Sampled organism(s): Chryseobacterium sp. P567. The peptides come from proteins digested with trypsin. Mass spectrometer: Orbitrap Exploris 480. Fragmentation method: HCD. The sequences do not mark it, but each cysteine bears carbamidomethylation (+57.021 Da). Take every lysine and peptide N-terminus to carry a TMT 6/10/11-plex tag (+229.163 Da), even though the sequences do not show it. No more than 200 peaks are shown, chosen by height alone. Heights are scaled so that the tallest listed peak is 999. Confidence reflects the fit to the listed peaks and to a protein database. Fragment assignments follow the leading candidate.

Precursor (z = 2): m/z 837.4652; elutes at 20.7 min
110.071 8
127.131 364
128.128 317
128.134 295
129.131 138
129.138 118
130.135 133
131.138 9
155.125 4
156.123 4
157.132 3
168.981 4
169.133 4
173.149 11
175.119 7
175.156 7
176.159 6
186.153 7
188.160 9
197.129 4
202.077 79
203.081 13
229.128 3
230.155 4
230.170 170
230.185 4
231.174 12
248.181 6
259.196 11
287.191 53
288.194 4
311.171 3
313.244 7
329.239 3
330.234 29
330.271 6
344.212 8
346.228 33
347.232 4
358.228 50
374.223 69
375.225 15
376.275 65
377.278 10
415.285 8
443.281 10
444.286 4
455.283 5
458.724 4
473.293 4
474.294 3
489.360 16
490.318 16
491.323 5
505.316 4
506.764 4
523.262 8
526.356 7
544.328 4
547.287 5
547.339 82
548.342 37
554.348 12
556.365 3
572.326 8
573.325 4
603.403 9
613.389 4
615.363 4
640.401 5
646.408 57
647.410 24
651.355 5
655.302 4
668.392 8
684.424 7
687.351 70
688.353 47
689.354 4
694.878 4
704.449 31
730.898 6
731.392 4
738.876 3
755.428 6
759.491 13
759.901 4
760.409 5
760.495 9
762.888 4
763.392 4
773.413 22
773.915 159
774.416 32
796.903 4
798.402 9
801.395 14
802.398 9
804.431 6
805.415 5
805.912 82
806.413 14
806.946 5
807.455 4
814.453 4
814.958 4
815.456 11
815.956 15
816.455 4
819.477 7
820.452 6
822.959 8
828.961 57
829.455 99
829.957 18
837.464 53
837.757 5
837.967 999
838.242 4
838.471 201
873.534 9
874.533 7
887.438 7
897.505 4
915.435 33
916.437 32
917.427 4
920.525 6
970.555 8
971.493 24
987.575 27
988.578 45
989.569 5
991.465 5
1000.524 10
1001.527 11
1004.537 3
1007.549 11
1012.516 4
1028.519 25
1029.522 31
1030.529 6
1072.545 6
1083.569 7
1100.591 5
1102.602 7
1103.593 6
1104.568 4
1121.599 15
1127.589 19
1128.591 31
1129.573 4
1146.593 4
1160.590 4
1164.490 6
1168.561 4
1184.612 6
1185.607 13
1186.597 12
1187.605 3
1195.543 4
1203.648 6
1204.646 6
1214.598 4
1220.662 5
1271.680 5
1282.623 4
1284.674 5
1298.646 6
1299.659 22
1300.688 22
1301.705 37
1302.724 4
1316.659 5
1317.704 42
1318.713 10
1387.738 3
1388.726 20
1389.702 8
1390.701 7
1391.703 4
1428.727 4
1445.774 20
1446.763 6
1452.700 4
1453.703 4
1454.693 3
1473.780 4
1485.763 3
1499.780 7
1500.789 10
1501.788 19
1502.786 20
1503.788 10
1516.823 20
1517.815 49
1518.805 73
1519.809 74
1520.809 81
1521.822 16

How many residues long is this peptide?
A total of 12 residues.

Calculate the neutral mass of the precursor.
A neutral mass of 1672.916 Da follows from (m/z − 1.00728) × 2.

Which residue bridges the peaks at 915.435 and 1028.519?
Spacing 113.084 -> leucine or isoleucine (L/I), residue mass 113.084.

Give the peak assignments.
127.13	reporter ion
128.13	reporter ion
128.13	reporter ion
129.13	reporter ion
129.14	reporter ion
130.14	reporter ion
131.14	reporter ion
230.17	cleaved tag
231.17	cleaved tag M+1
259.20	a1
287.19	b1
288.19	b1 M+1
346.23	a2
347.23	a2 M+1
374.22	b2
375.23	b2 M+1
376.28	y1
377.28	y1 M+1
443.28	a3
444.29	a3 M+1
473.29	y2-17
490.32	y2
491.32	y2 M+1
544.33	a4
547.34	y3
548.34	y3 M+1
572.33	b4
573.33	b4 M+1
646.41	y4
647.41	y4 M+1
655.30	int(PTDNNI)
687.35	b5
688.35	b5 M+1
689.35	b5 M+2
759.49	y5
760.50	y5 M+1
801.40	b6
802.40	b6 M+1
837.46	p^2
873.53	y6
874.53	y6 M+1
887.44	a7
915.44	b7
916.44	b7 M+1
970.56	y7-17
987.58	y7
1000.52	a8
1001.53	a8 M+1
1028.52	b8
1029.52	b8 M+1
1030.53	b8 M+2
1102.60	y8
1127.59	b9
1184.61	b10
1203.65	y9
1204.65	y9 M+1
1298.65	b11
1387.74	y11

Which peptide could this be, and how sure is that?
GSPTDNNIVGNK (confidence 99%)

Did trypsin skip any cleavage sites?
No missed cleavages.

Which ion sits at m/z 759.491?
Ion y5 is the peak at m/z 759.491: the last 5 residues (IVGNK), charge 1+.

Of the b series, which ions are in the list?
b1, b2, b4, b5, b6, b7, b8, b9, b10 and b11.